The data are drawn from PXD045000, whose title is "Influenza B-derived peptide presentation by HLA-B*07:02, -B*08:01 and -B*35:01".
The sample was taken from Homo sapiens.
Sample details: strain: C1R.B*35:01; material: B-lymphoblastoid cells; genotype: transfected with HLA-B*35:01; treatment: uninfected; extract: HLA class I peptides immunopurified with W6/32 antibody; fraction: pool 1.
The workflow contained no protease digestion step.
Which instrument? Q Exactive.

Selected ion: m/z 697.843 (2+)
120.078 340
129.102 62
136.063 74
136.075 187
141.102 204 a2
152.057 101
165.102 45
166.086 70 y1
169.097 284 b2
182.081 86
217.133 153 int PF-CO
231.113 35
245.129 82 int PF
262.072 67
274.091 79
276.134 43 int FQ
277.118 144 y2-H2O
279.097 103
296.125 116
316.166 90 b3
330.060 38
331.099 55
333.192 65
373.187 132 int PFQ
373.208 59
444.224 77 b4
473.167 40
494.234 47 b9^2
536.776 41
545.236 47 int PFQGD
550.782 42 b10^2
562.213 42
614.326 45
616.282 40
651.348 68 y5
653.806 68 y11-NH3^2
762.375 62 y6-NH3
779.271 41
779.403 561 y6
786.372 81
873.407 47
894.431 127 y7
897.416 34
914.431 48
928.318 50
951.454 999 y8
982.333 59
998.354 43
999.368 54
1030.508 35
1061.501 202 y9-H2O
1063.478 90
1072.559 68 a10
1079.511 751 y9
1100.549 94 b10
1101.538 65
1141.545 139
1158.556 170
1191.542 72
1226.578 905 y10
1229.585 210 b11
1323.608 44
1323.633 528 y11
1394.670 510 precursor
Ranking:
1. APFQGDQRSLEF, confident
Modifications: none | Explained intensity: 70% | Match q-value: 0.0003 | Stretches of unproven order: R8-S9